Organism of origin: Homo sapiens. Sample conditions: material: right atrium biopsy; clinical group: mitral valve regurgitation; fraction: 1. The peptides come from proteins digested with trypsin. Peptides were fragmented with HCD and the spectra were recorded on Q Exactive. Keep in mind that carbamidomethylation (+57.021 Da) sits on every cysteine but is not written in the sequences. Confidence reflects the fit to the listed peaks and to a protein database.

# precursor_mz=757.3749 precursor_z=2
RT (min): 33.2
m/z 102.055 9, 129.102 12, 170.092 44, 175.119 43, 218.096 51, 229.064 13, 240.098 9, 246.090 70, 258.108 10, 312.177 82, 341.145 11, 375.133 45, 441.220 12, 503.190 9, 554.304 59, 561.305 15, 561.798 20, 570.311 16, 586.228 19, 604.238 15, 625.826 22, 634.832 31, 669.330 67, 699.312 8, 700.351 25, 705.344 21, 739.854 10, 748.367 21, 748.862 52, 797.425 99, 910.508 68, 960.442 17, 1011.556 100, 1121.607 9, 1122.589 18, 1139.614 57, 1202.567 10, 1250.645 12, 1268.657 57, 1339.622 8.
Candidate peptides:
#1 NMEQTIKDLQ(deam)HR (prob. 0.99)
Modified residues: deamidation on Q10; Calculated monoisotopic mass: 1512.7355 Da; Backbone bonds with an ion: 11 of 11; Neutral mass: 1512.735 Da; Order not fixed by the main ion series: none
Annotation: imm. E (102.055); y1+ (175.119); a2+ (218.096); b2-NH3+ (229.064); internal-EQ-H2O (240.098); b2+ (246.090); internal-EQ (258.108); y2+ (312.177); b3+ (375.133); y3+ (441.220); b4+ (503.190); y4+ (554.304); y9-H2O++ (561.305); y9-NH3++ (561.798); y9++ (570.311); b5-H2O+ (586.228); b5+ (604.238); y10-H2O++ (625.826); y10++ (634.832); y5+ (669.330); b6-H2O+ (699.312); y11++ (700.351); parent-H2O++ (748.367); parent-NH3++ (748.862); y6+ (797.425); y7+ (910.508); b8+ (960.442); y8+ (1011.556); y9-H2O+ (1121.607); y9-NH3+ (1122.589); y9+ (1139.614); b10+ (1202.567); y10-H2O+ (1250.645); y10+ (1268.657); b11+ (1339.622)